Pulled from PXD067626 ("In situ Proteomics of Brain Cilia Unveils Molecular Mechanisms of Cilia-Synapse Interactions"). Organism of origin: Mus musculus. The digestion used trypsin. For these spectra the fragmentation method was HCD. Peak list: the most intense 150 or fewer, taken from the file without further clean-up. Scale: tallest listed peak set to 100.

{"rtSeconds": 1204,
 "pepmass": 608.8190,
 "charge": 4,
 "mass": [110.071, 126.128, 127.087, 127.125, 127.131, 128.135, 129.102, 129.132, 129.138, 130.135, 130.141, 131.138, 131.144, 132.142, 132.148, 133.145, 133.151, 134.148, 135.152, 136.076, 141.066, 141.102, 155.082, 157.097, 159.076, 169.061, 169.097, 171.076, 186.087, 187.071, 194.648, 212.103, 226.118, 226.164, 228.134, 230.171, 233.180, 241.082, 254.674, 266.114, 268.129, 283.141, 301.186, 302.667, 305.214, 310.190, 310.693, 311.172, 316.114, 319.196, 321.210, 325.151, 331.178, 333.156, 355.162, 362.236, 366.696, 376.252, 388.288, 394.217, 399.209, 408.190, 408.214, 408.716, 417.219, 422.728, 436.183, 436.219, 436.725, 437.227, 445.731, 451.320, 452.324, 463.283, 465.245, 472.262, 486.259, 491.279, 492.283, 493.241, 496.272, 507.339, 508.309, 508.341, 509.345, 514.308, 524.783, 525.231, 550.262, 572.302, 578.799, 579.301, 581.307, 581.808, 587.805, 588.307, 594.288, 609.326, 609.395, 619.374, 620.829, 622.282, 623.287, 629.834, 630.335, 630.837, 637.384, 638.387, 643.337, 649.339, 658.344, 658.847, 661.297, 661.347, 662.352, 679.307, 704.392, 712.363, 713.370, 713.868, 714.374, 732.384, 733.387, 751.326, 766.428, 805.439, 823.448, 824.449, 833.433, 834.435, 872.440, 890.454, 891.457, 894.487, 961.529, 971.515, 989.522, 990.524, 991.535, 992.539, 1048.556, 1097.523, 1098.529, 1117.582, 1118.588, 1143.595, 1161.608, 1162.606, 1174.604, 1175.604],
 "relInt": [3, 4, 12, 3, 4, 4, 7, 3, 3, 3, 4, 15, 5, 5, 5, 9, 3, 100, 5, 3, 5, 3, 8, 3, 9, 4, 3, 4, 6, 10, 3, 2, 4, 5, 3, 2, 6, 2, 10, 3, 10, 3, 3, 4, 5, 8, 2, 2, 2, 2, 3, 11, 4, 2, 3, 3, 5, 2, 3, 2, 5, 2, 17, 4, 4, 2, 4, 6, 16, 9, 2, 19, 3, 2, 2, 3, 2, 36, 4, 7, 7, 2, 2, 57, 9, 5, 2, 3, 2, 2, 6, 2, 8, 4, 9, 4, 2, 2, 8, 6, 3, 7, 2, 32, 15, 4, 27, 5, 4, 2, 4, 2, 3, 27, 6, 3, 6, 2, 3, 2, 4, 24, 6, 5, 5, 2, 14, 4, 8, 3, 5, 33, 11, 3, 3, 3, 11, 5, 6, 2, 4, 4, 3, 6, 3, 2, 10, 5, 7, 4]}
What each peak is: 451.320 (y1), 226.164 (y1++), 508.341 (y2), 254.674 (y2++), 637.384 (y3), 319.196 (y3++), 766.428 (y4), 823.448 (y5), 894.487 (y6), 991.535 (y7), 496.272 (y7++), 1048.556 (y8), 524.783 (y8++), 1161.608 (y9), 581.307 (y9++), 629.834 (y10++), 658.344 (y11++), 362.236 (b1), 491.279 (b2), 661.347 (b4), 732.384 (b5), 833.433 (b6), 890.454 (b7), 989.522 (b8), 1117.582 (b9), 1174.604 (b10), 619.374 (y3-H2O), 310.190 (y3-H2O++), 805.439 (y5-H2O), 1143.595 (y9-H2O), 572.302 (y9-H2O++), 620.829 (y10-H2O++), 649.339 (y11-H2O++), 713.370 (y12-H2O++), 643.337 (b4-H2O), 714.374 (b5-H2O), 872.440 (b7-H2O), 463.283 (a2), 704.392 (a5), 961.529 (a8), 127.087 (internal GP-CO), 129.102 (internal GV-CO), 141.066 (internal TG-H2O), 141.102 (internal PA-CO), 155.082 (internal GP), 157.097 (internal GV), 159.076 (internal TG), 169.061 (internal GE-H2O), 169.097 (internal PA), 171.076 (internal P(+15.99)G), 186.087 (internal QG), 187.071 (internal GE), 226.118 (internal GPA), 228.134 (internal VQ), 268.129 (internal GPP(+15.99)), 283.141 (internal QGP), 316.114 (internal GEE), 325.151 (internal GPP(+15.99)G), 355.162 (internal PAGE), 436.219 (internal PP(+15.99)GPA), 493.241 (internal PP(+15.99)GPAG), 525.231 (internal P(+15.99)GPAGE), 305.214 (tag ion), 126.128 (reporter ion), 127.125 (reporter ion), 127.131 (reporter ion), 128.135 (reporter ion), 129.132 (reporter ion), 129.138 (reporter ion), 130.135 (reporter ion), 130.141 (reporter ion), 131.138 (reporter ion), 131.144 (reporter ion), 132.142 (reporter ion), 132.148 (reporter ion), 133.145 (reporter ion), 133.151 (reporter ion), 134.148 (reporter ion), 135.152 (reporter ion), 310.693 (y3-H2O++ 13C), 452.324 (y1 13C), 492.283 (b2 13C), 509.345 (y2 13C), 581.808 (y9++ 13C), 630.335 (y10++ 13C), 630.837 (y10++ 13C2), 638.387 (y3 13C), 658.847 (y11++ 13C), 662.352 (b4 13C), 713.868 (y12-H2O++ 13C), 733.387 (b5 13C), 824.449 (y5 13C), 834.435 (b6 13C), 891.457 (b7 13C), 990.524 (b8 13C), 992.539 (y7 13C), 1118.588 (b9 13C), 1162.606 (y9 13C), 1175.604 (b10 13C)
Putative peptide: (+304.21)-GEP(+15.99)GATGVQGPP(+15.99)GPAGEEGK(+304.21)
ID confidence: likely
Measured neutral mass: 2431.247 Da